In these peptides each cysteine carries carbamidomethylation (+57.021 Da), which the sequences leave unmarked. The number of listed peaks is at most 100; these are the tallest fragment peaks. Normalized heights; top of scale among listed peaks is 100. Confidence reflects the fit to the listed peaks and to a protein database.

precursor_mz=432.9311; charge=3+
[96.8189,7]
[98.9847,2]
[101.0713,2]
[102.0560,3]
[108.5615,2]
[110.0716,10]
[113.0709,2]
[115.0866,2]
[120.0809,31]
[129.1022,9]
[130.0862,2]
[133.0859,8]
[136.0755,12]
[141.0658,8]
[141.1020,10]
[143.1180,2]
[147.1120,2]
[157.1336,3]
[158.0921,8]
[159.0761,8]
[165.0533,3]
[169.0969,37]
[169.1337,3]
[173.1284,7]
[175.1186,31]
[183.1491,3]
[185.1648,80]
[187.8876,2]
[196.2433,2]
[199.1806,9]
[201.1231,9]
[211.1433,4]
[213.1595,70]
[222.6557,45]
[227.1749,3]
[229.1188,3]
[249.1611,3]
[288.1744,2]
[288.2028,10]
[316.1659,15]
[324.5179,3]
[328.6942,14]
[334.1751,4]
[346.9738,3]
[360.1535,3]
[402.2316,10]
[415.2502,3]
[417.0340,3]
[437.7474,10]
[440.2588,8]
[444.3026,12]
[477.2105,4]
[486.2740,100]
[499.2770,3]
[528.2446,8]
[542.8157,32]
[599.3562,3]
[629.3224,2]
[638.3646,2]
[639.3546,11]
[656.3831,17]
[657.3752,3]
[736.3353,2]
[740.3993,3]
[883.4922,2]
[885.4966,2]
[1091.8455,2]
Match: VLLPAFPDIRR
Match probability: 0.99
Other contenders: none found
Mods: none
Chemical formula: C61H101N17O14
Calculated mass: 1295.7714 Da
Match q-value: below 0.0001
From protein: Glycogen synthase (glgA, P0A6V0)
Position in protein: 39-49
Organism: Escherichia coli
Order taken from the database: P7-D8, I9-R10
Interpreted peaks: 486.27 y8++; 185.16 a2; 213.16 b2; 222.66 y3++; 169.10 int PA; 542.82 y9++; 120.08 Imm-F; 175.12 y1; 656.38 y5; 316.17 int PAF; 328.69 y5++; 444.30 y3; 639.35 y5-NH3; 437.75 y7++; 141.10 int PA-CO; 402.23 y6++; 199.18 int LL-CO; 201.12 int DI-CO; 158.09 y1-NH3; 528.24 int PAFPD; 211.14 int LP; 183.15 int LP-CO; 599.36 y10++; 227.17 int LL; 324.52 y8+++; 360.15 int FPD; 229.12 int DI

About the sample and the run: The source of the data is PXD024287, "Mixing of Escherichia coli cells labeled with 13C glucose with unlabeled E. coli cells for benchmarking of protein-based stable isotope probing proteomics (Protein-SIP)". Taxon: Escherichia coli. SDT lysis at 95 °C, FASP tryptic digestion; 400 ng peptides on a C18 precolumn and 50 cm PepMap C18 EASY-Spray column, 140 min gradient, Q Exactive Plus, MS1 resolution 70,000. Conditions of this sample: strain: K-12; material: cell pellet; medium: M9 minimal medium with glucose. Proteins were proteolysed with trypsin. For these measurements the instrument was Q Exactive Plus and fragmentation was done by HCD.